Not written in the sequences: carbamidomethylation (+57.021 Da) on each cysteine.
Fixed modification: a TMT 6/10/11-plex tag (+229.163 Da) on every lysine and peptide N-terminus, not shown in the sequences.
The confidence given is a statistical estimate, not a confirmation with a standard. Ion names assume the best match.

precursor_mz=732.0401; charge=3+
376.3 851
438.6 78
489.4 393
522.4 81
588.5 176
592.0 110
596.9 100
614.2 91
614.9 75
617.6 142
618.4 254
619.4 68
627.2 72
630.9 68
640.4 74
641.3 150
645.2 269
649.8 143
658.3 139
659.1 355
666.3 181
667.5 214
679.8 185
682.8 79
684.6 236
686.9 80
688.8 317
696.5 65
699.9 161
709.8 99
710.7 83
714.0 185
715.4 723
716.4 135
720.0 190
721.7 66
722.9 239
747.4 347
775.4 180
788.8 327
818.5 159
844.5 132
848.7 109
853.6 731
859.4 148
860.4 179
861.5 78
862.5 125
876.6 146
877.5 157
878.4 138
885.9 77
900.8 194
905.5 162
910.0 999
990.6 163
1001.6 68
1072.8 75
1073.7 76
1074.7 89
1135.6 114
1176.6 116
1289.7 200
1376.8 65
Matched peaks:
m/z 376.3: y1+ +K
m/z 489.4: y2+ +L
m/z 618.4: y3+ +E
m/z 747.4: y4+ +E
m/z 818.5: y5+ +A
m/z 905.5: y6+ +S
m/z 775.4: b5+
m/z 862.5: b6+ +S
m/z 990.6: b8+ +GA
m/z 1176.6: b10+ +GE
m/z 1289.7: b11+ +L
m/z 645.2: b11++
m/z 1376.8: b12+ +S
m/z 688.8: b12++
m/z 788.8: b14++ +AE
m/z 853.6: b15++ +E
m/z 910.0: b16++ +L
m/z 1001.6: y7-NH3+
m/z 658.3: b4-H2O+
m/z 679.8: b12-H2O++
m/z 715.4: b13-H2O++
m/z 844.5: b15-H2O++ or b6-H2O+
m/z 619.4: y3+ 13C
Plausible peptides:
- SEDDVSGAGELSAEELK 0.99
Modifications: only the fixed ones
Calculated monoisotopic mass: 2193.1054 Da
Mass error: -3.2 ppm
Explained intensity: 57%
Bonds covered: 10 of 16
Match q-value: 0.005
Protein's organism: Rattus norvegicus
Stretches of unproven order: S1-V5, G7-A8, G9-E10

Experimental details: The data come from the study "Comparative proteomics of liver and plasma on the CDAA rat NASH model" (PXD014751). This sample is of Rattus norvegicus origin. Experimental condition: strain: Han Wistar (RjHan:WI); time: 12 weeks on diet; diet: CDAA and CSAA animals mixed in one TMT plex. The protease used was trypsin. Instrument = Orbitrap Fusion Lumos; fragmentation = CID. The fragment scans are low resolution (about ±0.5 m/z).